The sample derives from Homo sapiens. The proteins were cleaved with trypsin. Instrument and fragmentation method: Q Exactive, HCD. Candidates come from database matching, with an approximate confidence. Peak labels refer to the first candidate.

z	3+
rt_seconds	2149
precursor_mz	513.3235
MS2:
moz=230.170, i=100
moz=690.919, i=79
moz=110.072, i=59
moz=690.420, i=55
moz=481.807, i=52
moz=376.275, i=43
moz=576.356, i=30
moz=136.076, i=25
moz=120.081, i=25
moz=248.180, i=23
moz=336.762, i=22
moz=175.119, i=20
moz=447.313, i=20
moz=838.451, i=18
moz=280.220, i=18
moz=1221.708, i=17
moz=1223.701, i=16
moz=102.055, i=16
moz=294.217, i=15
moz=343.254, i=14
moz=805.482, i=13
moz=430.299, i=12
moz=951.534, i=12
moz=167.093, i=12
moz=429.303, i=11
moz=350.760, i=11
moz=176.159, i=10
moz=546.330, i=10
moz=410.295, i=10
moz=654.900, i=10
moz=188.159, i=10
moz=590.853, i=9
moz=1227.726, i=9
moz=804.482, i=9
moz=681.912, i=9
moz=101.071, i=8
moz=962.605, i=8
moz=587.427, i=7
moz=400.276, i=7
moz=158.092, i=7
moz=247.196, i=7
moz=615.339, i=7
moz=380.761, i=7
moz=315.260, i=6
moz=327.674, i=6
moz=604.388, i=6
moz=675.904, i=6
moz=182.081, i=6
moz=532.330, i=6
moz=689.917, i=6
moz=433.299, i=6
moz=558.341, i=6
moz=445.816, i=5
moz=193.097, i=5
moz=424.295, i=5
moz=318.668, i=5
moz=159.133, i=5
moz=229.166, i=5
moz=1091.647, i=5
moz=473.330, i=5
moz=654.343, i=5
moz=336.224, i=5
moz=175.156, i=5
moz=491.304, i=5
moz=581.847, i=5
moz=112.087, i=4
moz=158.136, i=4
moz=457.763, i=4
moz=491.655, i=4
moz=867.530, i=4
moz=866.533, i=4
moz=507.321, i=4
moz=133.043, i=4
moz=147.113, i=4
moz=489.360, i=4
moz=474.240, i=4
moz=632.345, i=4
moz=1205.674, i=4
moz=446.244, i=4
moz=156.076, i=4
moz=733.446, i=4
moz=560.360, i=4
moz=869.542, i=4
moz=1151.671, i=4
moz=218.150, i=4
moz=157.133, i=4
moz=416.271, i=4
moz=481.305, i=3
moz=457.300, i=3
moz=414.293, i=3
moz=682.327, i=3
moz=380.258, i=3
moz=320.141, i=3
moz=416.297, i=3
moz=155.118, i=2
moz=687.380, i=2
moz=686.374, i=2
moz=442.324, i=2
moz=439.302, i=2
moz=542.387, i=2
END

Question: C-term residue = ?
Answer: Residue: lysine (K).

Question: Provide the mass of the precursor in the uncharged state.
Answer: A neutral mass of 1536.949 Da follows from (m/z − 1.00728) × 3.

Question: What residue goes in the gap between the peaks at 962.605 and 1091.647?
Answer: That is a gap of 129.042, so it matches glutamate (E) (residue mass 129.043).

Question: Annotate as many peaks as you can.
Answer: whole tag (230.170); b4²⁺ (481.807); y1 (376.275); y3 (576.356); imm(F) (120.081); y2 (447.313); y5 (838.451); imm(E) (102.055); b1²⁺ (294.217); y6 (951.534); y2-H2O (429.303); b2²⁺ (350.760); b5²⁺ (546.330); b4 (962.605); b1 (587.427); y3-H2O (558.341); b3²⁺ (424.295); b5 (1091.647); b6²⁺ (581.847); prec-H2O³⁺ (507.321)

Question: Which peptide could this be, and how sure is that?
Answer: (tmt)-K(tmt)IFDEAK(tmt)
Estimated confidence: confident

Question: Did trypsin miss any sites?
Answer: Missed cleavage count: 1; located after K1.

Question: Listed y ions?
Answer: y1, y2, y3, y5 and y6.